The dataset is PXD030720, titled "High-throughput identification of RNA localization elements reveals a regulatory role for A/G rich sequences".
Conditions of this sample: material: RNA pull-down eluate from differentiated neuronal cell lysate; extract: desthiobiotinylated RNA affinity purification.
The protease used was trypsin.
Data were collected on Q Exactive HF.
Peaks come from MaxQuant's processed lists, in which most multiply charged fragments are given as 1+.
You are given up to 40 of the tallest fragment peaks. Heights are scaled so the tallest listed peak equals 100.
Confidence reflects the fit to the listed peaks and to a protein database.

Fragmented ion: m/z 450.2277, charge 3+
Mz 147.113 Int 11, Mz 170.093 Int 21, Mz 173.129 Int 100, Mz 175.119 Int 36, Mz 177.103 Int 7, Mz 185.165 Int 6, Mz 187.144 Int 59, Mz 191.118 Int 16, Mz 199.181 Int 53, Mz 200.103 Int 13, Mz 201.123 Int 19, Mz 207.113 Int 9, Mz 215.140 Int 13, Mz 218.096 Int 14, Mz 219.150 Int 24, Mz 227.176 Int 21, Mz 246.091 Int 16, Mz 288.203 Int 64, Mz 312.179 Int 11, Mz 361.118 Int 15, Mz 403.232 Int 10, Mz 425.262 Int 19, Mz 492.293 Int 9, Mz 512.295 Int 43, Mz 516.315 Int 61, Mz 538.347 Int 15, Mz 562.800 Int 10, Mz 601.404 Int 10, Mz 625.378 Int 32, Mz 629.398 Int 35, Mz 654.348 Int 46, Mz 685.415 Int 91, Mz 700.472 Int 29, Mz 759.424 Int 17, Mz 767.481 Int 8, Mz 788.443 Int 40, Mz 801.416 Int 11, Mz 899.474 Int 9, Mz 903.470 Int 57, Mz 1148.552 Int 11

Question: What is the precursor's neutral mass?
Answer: In daltons, 1347.661, from (m/z − 1.00728) × 3.

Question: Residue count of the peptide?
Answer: It contains 11 residues.

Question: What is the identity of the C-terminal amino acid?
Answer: The residue is arginine (R).

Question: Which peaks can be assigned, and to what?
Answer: y1 175.119 | y2 288.203 | y3 425.262 | y4 512.295 | y5 625.378 | y6 788.443 | y7 903.470 | y9 1148.552 | b2 201.123 | a2 173.129 | internal NMD 361.118

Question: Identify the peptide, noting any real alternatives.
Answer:
- TVNMDYLSHIR (99%)

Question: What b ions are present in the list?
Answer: b2.

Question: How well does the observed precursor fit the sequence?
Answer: Calculation gives m/z 450.2274, hence an error of +0.6 ppm.

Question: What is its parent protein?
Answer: Replication factor C subunit 1 (Rfc1, P35601), residues 977 to 987.

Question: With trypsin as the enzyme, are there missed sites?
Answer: Count: 0.